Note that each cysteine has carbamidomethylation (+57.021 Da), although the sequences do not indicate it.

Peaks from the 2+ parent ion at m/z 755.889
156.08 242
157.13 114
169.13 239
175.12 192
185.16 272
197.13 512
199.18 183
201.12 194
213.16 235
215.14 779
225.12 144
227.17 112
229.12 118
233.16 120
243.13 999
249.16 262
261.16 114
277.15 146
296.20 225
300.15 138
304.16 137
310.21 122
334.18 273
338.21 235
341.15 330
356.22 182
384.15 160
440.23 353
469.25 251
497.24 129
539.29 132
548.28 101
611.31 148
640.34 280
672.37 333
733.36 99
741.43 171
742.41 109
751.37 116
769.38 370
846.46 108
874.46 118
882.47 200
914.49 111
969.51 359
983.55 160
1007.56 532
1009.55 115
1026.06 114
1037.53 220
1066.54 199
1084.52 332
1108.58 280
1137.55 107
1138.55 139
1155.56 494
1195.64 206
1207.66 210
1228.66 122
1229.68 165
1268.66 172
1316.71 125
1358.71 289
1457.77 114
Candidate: ELIADSIETVVNAH
Chance of being right: 99%
Other candidates: none found
Elemental formula: C65H107N17O24
Explained intensity: 48%
Bonds covered: 11 of 13
Cleavage: one end was not made by the enzyme
Order taken from the database: E1-L2, N12-A13
Explained peaks: 156.08 y1 | 341.15 y3 | 440.23 y4 | 539.29 y5 | 640.34 y6 | 769.38 y7 | 882.47 y8 | 969.51 y9 | 1084.52 y10 | 1155.56 y11 | 1268.66 y12 | 243.13 b2 | 356.22 b3 | 742.41 b7 | 751.37 y7-H2O | 1137.55 y11-H2O | 1138.55 y11-NH3 | 225.12 b2-H2O | 338.21 b3-H2O | 611.31 b6-H2O | 215.14 a2 | 199.18 int. LI-CO | 201.12 int. SI | 227.17 int. LI | 300.15 int. IAD

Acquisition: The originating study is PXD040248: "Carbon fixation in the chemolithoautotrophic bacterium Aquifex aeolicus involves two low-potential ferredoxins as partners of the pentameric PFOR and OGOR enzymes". Organism of origin: Aquifex aeolicus. Sample details: strain: VF5; material: cells; medium: SME mineral medium with thiosulfate under H2/CO2; time: late exponential phase; extract: total protein extract (5% SDS), S-Trap digestion. Proteolysis: trypsin. MS/MS on Q Exactive, fragmentation by HCD.